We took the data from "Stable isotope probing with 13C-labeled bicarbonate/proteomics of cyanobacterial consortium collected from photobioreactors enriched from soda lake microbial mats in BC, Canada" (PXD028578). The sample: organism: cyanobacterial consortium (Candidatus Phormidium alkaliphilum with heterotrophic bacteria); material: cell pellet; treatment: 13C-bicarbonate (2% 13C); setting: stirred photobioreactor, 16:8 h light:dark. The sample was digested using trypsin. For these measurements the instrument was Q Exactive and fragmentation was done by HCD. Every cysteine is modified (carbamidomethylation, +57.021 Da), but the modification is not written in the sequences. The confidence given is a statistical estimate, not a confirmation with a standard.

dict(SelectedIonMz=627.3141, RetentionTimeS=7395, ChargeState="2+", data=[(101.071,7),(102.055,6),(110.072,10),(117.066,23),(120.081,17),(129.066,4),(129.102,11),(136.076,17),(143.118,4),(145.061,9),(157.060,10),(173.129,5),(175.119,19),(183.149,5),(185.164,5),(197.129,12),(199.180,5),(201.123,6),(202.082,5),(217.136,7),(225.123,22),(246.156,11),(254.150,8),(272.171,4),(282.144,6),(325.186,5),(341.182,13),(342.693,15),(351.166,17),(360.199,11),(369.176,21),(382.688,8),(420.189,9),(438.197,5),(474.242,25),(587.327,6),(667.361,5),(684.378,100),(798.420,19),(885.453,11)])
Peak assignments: y1 +R 175.119, y2 +A 246.156, y3 +N 360.199, y4 +N 474.242, y5 +L 587.327, y6 +P 684.378, y6(2+) 342.693, y7 +N 798.420, y8 +S 885.453, b2 +[-17.0265]-QL 225.123, b3 +G 282.144, b4 +S 369.176, b4-H2O 351.166, b5-H2O 438.197, a2 197.129, a3 254.150, a4 341.182, internal GS-CO 117.066, internal GS 145.061, internal SN 202.082, internal NPL 325.186, Q immonium 101.071
Likeliest peptide: [-17.0265]-QLGSSNPLNNAR [high, 99%]
Modifications: cyclisation to pyroglutamate on the N-terminus | Elemental formula: C51H84N18O19 | Monoisotopic mass: 1252.6160 Da | Mass error: -1.9 ppm | Matched intensity: 73% | Cleavages seen: 10 of 11 | Order not shown by the fragments: Q1-L2